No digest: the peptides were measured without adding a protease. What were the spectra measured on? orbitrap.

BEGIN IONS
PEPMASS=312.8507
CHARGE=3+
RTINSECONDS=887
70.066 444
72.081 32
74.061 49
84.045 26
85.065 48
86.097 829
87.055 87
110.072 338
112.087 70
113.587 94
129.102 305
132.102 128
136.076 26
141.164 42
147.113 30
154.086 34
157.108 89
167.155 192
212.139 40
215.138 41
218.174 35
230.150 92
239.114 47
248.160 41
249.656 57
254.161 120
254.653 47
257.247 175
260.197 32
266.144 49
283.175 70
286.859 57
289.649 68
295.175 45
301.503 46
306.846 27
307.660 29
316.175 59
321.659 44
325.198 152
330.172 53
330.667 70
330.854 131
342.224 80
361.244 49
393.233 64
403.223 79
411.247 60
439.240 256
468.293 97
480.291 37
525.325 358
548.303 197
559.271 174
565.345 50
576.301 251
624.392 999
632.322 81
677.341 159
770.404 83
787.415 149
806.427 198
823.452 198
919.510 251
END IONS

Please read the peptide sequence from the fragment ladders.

Precursor m/z 312.8507 at 3+ works out to 935.530 Da neutral mass.

We read the y series from the C-terminus, starting from water plus a proton (19.018):
y1 132.102: +113.084 = L/I
y2 260.197: +128.095 = K
y3 361.244: +101.047 = T
Final y -> MH+: 575.29 = residues left unassigned

The b ions, taken from the N-terminus, build up from a proton (1.007):
b2 254.161: +253.154 = maybe P + R; order not shown
b3 325.198: +71.037 = A
b4 439.240: +114.042 = N
b5 576.301: +137.061 = H
b6 677.341: +101.040 = T
Difference between MH+ less water and the last b ion: 241.19 = maybe K + L/I; order not shown

Together the steps give <gap 253.154>ANHTKL, with each open stretch written as its mass. Any L could be I.

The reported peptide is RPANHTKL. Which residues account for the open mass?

RP weighs 253.154, for the gap of 253.154.
Whole peptide: calculated 935.530 Da, measured 935.530.

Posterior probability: 99%
Identified fragments: 70.066 = immonium P, 74.061 = immonium T, 86.097 = immonium L/I, 87.055 = immonium N, 110.072 = immonium H, 112.087 = immonium R-NH3, 132.102 = y1, 249.656 = y4++, 254.161 = b2, 260.197 = y2, 306.846 = precursor-H2O+++, 325.198 = b3, 330.172 = b6-H2O++, 330.667 = b6-NH3++, 361.244 = y3, 403.223 = b7++, 411.247 = a4, 439.240 = b4, 480.291 = y4-H2O, 548.303 = a5, 559.271 = b5-NH3, 576.301 = b5, 677.341 = b6